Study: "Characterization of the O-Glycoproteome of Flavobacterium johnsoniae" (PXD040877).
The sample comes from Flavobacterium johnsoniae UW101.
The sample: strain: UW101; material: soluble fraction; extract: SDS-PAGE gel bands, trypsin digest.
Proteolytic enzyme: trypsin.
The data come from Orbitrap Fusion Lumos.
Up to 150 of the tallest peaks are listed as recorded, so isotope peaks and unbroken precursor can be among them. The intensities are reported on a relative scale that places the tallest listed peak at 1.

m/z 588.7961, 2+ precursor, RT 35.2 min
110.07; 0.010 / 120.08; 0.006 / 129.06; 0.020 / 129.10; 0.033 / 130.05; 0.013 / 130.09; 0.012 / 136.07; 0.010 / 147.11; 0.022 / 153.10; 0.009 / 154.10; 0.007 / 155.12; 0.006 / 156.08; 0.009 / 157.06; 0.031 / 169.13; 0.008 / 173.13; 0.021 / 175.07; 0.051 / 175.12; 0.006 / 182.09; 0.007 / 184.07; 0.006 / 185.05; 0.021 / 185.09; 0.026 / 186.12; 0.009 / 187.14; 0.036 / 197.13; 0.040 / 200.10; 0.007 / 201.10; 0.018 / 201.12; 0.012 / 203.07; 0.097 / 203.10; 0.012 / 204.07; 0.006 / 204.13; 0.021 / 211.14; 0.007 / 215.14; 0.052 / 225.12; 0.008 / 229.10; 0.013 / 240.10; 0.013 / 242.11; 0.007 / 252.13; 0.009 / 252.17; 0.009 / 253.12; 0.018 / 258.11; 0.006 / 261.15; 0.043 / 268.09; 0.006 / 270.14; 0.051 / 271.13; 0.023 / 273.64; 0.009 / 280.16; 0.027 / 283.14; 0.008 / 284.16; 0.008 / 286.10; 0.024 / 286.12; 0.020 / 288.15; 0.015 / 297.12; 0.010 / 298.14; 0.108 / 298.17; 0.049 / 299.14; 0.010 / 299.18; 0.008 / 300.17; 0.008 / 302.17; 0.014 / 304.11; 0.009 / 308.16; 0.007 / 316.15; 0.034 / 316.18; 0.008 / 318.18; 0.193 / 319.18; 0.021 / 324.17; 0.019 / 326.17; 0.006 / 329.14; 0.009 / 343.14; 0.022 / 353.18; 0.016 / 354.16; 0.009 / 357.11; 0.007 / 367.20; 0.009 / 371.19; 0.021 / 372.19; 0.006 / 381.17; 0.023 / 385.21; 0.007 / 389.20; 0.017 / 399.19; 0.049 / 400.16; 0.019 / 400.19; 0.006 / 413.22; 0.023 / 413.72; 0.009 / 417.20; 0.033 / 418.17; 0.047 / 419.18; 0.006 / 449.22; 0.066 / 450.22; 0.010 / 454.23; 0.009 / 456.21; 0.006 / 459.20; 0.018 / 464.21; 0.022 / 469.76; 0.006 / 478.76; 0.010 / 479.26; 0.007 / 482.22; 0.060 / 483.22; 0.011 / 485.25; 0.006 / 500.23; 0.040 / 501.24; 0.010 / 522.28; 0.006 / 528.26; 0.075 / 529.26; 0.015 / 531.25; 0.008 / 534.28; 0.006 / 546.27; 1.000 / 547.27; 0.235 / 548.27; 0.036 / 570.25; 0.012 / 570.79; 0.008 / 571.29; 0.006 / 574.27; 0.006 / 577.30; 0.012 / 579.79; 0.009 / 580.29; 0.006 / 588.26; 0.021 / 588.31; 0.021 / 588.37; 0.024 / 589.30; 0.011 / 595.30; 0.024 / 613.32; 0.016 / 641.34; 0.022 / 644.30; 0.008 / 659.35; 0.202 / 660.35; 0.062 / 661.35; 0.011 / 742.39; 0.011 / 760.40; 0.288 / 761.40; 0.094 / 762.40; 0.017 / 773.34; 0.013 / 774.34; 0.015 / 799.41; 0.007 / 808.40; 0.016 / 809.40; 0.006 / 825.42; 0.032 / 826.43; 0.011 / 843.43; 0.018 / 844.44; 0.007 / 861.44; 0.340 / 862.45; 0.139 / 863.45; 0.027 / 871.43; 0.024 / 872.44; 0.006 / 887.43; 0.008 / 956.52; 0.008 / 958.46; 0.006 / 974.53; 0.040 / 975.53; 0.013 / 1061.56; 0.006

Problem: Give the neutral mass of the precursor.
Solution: A neutral mass of 1175.578 Da follows from (m/z − 1.00728) × 2.

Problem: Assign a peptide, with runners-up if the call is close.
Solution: N[+0.9840]SLTTLPMGGGK (confidence 98%)

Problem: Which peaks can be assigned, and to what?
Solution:
mz,ion
129.10,y1-H2O
130.09,y1-NH3
147.11,y1
173.13,int. SL-CO
175.07,a2
185.05,b2-H2O
185.09,int. TT-H2O
186.12,y2-H2O
187.14,int. LT-CO
197.13,int. LT-H2O
201.10,int. PM-CO
201.12,int. SL
203.07,b2
203.10,int. TT
204.07,b2 13C
204.13,y2
211.14,int. LP
215.14,int. LT
229.10,int. PM
261.15,y3
273.64,y6++
284.16,int. SLT-H2O
286.12,int. PMG
288.15,a3
298.14,b3-H2O
298.17,int. LTT-H2O
299.14,b3-H2O 13C
299.18,int. LTT-H2O 13C
300.17,y4-H2O
302.17,int. SLT
316.15,b3
316.18,int. LTT
318.18,y4
319.18,y4 13C
343.14,int. PMGG
389.20,a4
399.19,b4-H2O
400.16,int. PMGGG
400.19,b4-H2O 13C
417.20,b4
449.22,y5
450.22,y5 13C
478.76,y10-H2O++
479.26,y10-H2O++ 13C
500.23,b5-H2O
501.24,b5-H2O 13C
522.28,y11-H2O++
546.27,y6
547.27,y6 13C
548.27,y6 13C2
579.79,parent-H2O++
580.29,parent-H2O++ 13C
613.32,b6-H2O
659.35,y7
660.35,y7 13C
661.35,y7 13C2
742.39,y8-H2O
760.40,y8
761.40,y8 13C
762.40,y8 13C2
843.43,y9-H2O
844.44,y9-H2O 13C
861.44,y9
862.45,y9 13C
863.45,y9 13C2
956.52,y10-H2O
974.53,y10
975.53,y10 13C
1061.56,y11

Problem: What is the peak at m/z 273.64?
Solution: The ion observed at m/z 273.64 is y6++. It represents the last 6 residues (PMGGGK), charge 2+.

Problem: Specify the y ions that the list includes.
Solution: y1, y2, y3, y4, y5, y6, y7, y8, y9, y10 and y11.

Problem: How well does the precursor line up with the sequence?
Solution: The theoretical m/z is 588.8001, which gives an error of -6.8 ppm.

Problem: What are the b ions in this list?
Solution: b2, b3 and b4.